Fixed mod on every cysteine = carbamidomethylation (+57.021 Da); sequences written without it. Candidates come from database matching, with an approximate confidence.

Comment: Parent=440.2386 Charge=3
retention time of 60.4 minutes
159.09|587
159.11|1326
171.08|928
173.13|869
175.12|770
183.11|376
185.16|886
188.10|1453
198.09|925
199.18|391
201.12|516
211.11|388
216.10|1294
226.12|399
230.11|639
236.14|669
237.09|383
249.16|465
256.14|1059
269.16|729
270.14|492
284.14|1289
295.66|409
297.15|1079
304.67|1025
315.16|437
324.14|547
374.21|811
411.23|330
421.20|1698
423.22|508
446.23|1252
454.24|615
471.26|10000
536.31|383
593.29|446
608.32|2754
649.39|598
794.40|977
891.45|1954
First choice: NTVIPWHPGAAR 0.99
Mods: none
Chemical formula: C60H91N19O15
Monoisotopic mass: 1317.6942 Da
Cleavages seen: 8 of 11
Stretches of unproven order: N1-T2, G9-A11
Fragment assignments:
ion	m/z
W immonium	159.09
internal-TV-28	173.13
y1	175.12
internal-TV-18	183.11
a2	188.10
b2-18	198.09
internal-TV	201.12
b2	216.10
internal-PGA	226.12
y5(2+)	236.14
internal-PW-28	256.14
internal-PW	284.14
b3-18	297.15
y6(2+)	304.67
b3	315.16
internal-WH	324.14
y4	374.21
internal-PWH	421.20
y8(2+)	446.23
y5-17	454.24
y5	471.26
y6	608.32
y7	794.40
y8	891.45

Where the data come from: Protease used: trypsin. Analysis was carried out on Q Exactive.